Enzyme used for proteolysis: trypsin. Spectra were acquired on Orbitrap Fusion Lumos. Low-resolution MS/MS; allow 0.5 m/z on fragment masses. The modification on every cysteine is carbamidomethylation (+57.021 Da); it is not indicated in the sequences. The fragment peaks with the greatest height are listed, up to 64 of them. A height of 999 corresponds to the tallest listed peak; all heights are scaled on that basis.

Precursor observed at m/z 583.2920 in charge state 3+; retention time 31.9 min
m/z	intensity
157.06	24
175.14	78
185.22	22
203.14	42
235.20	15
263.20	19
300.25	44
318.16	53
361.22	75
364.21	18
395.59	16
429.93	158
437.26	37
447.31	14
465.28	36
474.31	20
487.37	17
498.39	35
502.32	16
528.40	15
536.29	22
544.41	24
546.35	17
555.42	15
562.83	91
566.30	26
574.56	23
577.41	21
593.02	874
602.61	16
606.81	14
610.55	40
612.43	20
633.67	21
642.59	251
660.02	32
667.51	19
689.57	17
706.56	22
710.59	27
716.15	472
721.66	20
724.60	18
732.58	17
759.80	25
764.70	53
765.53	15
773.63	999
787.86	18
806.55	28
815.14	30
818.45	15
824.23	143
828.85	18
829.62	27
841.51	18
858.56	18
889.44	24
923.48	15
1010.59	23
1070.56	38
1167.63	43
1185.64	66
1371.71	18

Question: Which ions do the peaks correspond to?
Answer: 361.22 -> y3 +GER, 858.56 -> y7, 429.93 -> y7^2, 544.41 -> y9^2 +ND, 593.02 -> y10^2 +P, 642.59 -> y11^2 +V, 716.15 -> y12^2 +F, 773.63 -> y13^2 +D, 824.23 -> y14^2 +T, 203.14 -> b2 +TT, 318.16 -> b3 +D, 465.28 -> b4 +F, 157.06 -> y1-H2O, 1070.56 -> y9-NH3, 1167.63 -> y10-NH3, 185.22 -> b2-H2O, 300.25 -> b3-H2O, 577.41 -> precursor-H2O^3

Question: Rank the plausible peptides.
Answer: TTDFVPNDLRLDGER
Match confidence: 99%
Runners-up: none

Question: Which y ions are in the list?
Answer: y3, y7, y9, y10, y11, y12, y13 and y14.